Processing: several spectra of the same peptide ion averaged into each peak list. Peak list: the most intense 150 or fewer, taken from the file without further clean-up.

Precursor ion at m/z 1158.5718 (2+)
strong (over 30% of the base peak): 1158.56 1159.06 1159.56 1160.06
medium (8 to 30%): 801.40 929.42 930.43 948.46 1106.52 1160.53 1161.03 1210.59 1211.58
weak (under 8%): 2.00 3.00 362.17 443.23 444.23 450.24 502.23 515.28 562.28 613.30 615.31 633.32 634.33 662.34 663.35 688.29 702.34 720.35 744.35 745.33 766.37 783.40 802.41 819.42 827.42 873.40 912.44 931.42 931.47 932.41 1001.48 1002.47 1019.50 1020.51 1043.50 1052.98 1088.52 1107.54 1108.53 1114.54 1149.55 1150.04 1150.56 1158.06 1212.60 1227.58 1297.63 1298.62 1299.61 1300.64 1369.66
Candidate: M[Oxidation]LTVTASVEASPAIGQMYFQR
Certainty: 0.99
Lower-ranked matches: none
Theoretical neutral mass: 2315.1290 Da
Intensity explained: 84%
Bonds covered: 11 of 20
Explained peaks:
* 362.17 = b3
* 443.23 = b4-H2O
* 444.23 = b4-H2O isotope
* 450.24 = y3
* 562.28 = b5
* 613.30 = y4
* 615.31 = b6-H2O
* 633.32 = b6
* 702.34 = b7-H2O
* 720.35 = b7
* 801.40 = b8-H2O
* 802.41 = b8-H2O isotope
* 819.42 = b8
* 929.42 = y7
* 930.43 = y7 isotope
* 931.42 = y7 2nd isotope
* 932.41 = y7 3rd isotope
* 948.46 = b9
* 1001.48 = b10-H2O
* 1002.47 = b10-H2O isotope
* 1019.50 = b10
* 1020.51 = b10 isotope
* 1088.52 = b11-H2O
* 1106.52 = b11
* 1107.54 = b11 isotope
* 1108.53 = b11 2nd isotope
* 1149.55 = p-H2O 2+
* 1150.04 = p-H2O 2+ isotope
* 1150.56 = p-H2O 2+ 2nd isotope
* 1158.56 = p 2+
* 1159.06 = p 2+ isotope
* 1159.56 = p 2+ 2nd isotope
* 1160.06 = p 2+ 3rd isotope
* 1210.59 = y10
* 1211.58 = y10 isotope
* 1212.60 = y10 2nd isotope
* 1297.63 = y11
* 1298.62 = y11 isotope
* 1299.61 = y11 2nd isotope

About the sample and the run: Derived from Zea mays. Method used for fragmentation: CID.